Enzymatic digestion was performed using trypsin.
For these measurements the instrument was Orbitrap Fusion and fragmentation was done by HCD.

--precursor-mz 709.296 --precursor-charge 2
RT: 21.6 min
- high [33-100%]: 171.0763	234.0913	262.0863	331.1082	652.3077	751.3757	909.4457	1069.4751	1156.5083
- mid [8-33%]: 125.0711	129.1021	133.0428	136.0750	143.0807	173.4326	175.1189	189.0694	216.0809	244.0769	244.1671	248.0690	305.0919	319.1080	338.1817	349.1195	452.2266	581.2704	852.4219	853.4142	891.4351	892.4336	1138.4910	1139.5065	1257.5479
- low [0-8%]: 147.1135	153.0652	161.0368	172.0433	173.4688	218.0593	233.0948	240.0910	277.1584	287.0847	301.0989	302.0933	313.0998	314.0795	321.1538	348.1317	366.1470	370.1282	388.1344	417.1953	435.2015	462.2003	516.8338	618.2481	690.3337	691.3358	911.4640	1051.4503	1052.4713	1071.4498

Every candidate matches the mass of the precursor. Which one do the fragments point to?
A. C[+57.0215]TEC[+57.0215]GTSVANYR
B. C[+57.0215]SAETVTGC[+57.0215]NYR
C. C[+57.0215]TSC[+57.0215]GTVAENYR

C, sequence C[+57.0215]TSC[+57.0215]GTVAENYR. Looking at matched b and y ions, we get 6 for A, 7 for B and 13 for C.

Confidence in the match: confident, 99%
Peak annotations:
133.0428 → a1
136.0750 → Y immonium
175.1189 → y1
218.0593 → internal C[+57.0215]G
234.0913 → a2
244.0769 → b2-H2O
248.0690 → internal SC[+57.0215]
262.0863 → b2
301.0989 → internal C[+57.0215]GT-H2O
305.0919 → internal SC[+57.0215]G
319.1080 → internal C[+57.0215]GT
321.1538 → y2-NH3
331.1082 → b3-H2O
338.1817 → y2
349.1195 → b3
435.2015 → y3-NH3
452.2266 → y3
581.2704 → y4
652.3077 → y5
751.3757 → y6
852.4219 → y7
891.4351 → y8-H2O
892.4336 → y8-H2O isotope
909.4457 → y8
1069.4751 → y9
1138.4910 → y10-H2O
1156.5083 → y10
1257.5479 → y11